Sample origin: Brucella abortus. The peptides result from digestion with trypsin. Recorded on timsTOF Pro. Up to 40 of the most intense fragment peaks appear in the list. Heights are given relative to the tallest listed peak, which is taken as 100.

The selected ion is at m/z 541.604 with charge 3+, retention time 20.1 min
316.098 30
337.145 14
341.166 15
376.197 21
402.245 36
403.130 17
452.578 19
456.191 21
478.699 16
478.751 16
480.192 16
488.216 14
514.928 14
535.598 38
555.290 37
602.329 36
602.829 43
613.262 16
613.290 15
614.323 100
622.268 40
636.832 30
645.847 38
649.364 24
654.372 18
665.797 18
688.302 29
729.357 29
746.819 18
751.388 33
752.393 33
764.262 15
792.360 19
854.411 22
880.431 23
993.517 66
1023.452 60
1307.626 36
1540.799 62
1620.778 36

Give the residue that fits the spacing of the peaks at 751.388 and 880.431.
Between the peaks lies a gap of 129.043, matching glutamate (E), for which the residue mass is 129.043.

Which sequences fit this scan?
QGM[Oxidation]SPIIEHPDVQR
ID confidence: confident, 99%

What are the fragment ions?
316.098: b_3-17; 376.197: y_6^2; 402.245: y_3; 403.130: b_4-17; 535.598: precursor-18^3; 602.329: y_10^2; 602.829: y_10^2 13C; 613.262: b_6-17; 614.323: y_5; 645.847: y_11^2; 751.388: y_6; 854.411: b_8-18; 880.431: y_7; 993.517: y_8

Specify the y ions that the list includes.
y3, y5, y6, y7, y8, y10 and y11.